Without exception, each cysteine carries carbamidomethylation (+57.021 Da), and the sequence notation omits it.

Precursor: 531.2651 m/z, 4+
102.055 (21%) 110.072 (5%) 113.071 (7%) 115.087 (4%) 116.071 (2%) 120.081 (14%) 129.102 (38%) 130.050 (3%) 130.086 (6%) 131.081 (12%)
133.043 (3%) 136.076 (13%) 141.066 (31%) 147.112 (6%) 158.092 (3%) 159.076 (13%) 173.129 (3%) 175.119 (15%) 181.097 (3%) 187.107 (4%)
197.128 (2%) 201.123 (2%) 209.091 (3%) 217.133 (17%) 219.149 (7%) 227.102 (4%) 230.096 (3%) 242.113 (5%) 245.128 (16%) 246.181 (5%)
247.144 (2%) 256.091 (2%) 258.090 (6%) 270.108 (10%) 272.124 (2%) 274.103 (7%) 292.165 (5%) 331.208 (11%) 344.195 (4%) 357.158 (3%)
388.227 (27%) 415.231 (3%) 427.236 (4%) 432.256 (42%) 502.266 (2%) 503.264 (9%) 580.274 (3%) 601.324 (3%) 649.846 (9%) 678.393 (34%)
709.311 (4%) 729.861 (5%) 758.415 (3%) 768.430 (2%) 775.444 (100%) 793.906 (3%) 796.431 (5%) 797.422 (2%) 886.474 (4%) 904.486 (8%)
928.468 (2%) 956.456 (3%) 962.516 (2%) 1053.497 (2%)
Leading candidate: TGDVYKCPVGRGESLPCVK (firm, 99%)
Modified residues: only the fixed ones
Precursor mass error: -1.6 ppm
Explained intensity: 32%
Bond coverage: 9 of 18
Order taken from the database: T1-G2, V4-Y5, V9-L15, P16-C17
Explained peaks: 129.102 [y1-H2O]; 141.066 [b2-H2O]; 102.055 [imm. E]; 159.076 [b2]; 136.076 [imm. Y]; 131.081 [a2]; 503.264 [y4]; 649.846 [y12²⁺]; 274.103 [b3]; 147.112 [y1]; 130.086 [y1-NH3]; 729.861 [y13²⁺]; 246.181 [y2]; 133.043 [imm. C(cam)]; 357.158 [int. CPV]; 601.324 [y11²⁺]; 793.906 [y14²⁺]; 272.124 [int. GDV]; 256.091 [b3-H2O]

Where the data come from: Source species: Homo sapiens. Sample conditions: material: primary fibroblasts; treatment: interleukin 1-beta; extract: cytoplasmic fraction; method: Q Exactive, data-dependent, label-free. Enzymatic digestion was performed using trypsin. Ion dissociation was performed by HCD.